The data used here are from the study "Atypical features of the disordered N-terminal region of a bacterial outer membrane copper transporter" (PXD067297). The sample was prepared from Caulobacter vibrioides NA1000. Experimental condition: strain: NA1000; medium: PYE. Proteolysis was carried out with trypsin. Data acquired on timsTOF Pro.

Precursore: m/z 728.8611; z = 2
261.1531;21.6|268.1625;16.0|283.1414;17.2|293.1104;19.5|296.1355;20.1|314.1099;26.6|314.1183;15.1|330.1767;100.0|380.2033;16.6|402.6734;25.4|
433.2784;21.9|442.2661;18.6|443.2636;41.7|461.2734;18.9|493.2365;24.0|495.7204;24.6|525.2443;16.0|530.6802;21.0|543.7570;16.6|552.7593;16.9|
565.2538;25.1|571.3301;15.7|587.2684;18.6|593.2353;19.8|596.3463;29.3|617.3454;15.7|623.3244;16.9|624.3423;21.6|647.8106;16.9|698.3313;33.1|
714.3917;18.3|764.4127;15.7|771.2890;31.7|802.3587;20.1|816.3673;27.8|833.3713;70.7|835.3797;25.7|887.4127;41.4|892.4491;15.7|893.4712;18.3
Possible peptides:
1) FISLYPGNPSAQY: 0.70
2) something unlisted: 0.30
Measured neutral mass: 1455.708 Da
Annotation:
b2	261.1531
y2-NH3	293.1104
b3-H2O	330.1767
a4	433.2784
b4-H2O	443.2636
b4	461.2734
y5	565.2538
b5	624.3423
y8	833.3713
b8	892.4491